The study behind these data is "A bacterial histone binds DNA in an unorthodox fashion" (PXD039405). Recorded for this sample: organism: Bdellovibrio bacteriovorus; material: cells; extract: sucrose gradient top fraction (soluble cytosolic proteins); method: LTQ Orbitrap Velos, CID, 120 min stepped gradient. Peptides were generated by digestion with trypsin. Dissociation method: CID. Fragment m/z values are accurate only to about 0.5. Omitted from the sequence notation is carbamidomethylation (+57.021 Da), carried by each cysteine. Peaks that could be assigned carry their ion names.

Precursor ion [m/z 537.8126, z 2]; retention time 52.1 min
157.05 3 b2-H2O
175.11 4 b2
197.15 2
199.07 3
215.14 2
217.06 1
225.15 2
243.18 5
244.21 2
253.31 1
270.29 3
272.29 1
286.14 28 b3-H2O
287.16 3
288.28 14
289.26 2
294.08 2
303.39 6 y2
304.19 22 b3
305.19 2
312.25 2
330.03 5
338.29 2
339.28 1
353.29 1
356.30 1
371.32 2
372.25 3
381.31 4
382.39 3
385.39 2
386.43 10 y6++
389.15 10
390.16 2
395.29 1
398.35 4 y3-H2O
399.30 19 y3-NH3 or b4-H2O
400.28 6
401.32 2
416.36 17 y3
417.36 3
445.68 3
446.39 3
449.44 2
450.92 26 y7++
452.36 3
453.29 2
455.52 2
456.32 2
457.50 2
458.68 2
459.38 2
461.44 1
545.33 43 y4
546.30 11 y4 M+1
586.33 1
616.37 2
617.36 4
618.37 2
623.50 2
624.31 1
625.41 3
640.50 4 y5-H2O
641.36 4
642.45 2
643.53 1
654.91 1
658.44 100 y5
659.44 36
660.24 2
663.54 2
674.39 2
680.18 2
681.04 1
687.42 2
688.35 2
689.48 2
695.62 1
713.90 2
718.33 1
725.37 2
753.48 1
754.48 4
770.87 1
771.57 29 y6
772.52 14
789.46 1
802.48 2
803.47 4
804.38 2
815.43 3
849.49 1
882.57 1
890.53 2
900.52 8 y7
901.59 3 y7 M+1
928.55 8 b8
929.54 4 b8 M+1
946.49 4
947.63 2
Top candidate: SSEIIELRK (99%)
Mods: none; Precursor error: +2.4 ppm; Matched intensity: 59%; Backbone bonds with an ion: 7 of 8; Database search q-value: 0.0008; From protein: DNA gyrase subunit B (gyrB, Q6MRR8); Protein positions: 686-694; Residues the ladder does not order: none